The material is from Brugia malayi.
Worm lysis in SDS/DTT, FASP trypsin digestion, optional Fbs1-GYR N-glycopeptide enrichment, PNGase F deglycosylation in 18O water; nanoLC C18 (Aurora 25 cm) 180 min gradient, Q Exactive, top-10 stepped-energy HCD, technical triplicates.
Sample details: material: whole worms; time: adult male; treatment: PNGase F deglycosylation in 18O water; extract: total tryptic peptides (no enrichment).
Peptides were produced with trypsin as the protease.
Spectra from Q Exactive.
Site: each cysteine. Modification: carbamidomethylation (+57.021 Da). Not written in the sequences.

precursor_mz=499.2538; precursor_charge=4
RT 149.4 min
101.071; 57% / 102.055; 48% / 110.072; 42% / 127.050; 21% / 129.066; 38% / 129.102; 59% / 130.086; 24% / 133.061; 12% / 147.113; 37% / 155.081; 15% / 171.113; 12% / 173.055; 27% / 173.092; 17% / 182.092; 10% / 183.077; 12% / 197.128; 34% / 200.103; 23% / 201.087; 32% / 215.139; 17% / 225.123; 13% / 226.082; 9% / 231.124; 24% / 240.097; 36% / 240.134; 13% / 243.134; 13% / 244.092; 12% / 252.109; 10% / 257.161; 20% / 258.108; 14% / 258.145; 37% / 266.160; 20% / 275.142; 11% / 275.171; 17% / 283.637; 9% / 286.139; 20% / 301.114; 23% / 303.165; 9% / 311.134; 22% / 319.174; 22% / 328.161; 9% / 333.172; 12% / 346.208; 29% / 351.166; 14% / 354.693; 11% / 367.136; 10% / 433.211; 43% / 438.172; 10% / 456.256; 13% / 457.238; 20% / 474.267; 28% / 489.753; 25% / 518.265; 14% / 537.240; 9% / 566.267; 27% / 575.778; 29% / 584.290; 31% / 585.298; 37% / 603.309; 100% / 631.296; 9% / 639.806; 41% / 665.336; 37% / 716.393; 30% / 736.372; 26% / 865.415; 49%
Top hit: KHNDAVAELGDQIEQAQK
Certainty: very strong
Molecular formula: C83H136N26O31
Monoisotopic mass: 1992.9865 Da
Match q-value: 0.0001
Measured neutral mass: 1992.986 Da
Fragment matches: 101.071 -> immonium Q | 102.055 -> immonium E | 110.072 -> immonium H | 129.102 -> y1-18 | 130.086 -> y1-17 | 147.113 -> y1 | 171.113 -> int. AV | 173.055 -> int. GD | 173.092 -> int. AE-28 | 182.092 -> b3-17^2+ | 183.077 -> int. AE-18 | 200.103 -> int. QA | 201.087 -> int. AE | 215.139 -> int. EL-28 | 225.123 -> int. EL-18 | 240.097 -> int. EQ-18 | 243.134 -> int. EL | 244.092 -> int. DQ | 252.109 -> int. HN | 257.161 -> y2-18 | 258.108 -> int. EQ | 258.145 -> y2-17 | 266.160 -> b2 | 275.171 -> y2 | 283.637 -> b5^2+ | 286.139 -> int. DAV | 301.114 -> int. NDA | 328.161 -> int. QAQ | 333.172 -> b6^2+ | 346.208 -> y3 | 367.136 -> int. HND | 433.211 -> b8^2+ | 438.172 -> int. HNDA | 456.256 -> y4-18 | 457.238 -> y4-17 | 474.267 -> y4 | 489.753 -> b9^2+ | 518.265 -> b10^2+ | 566.267 -> b5 | 575.778 -> b11^2+ | 585.298 -> y5-18 | 603.309 -> y5 | 631.296 -> b12-17^2+ | 639.806 -> b12^2+ | 665.336 -> b6 | 716.393 -> y6 | 736.372 -> b7 | 865.415 -> b8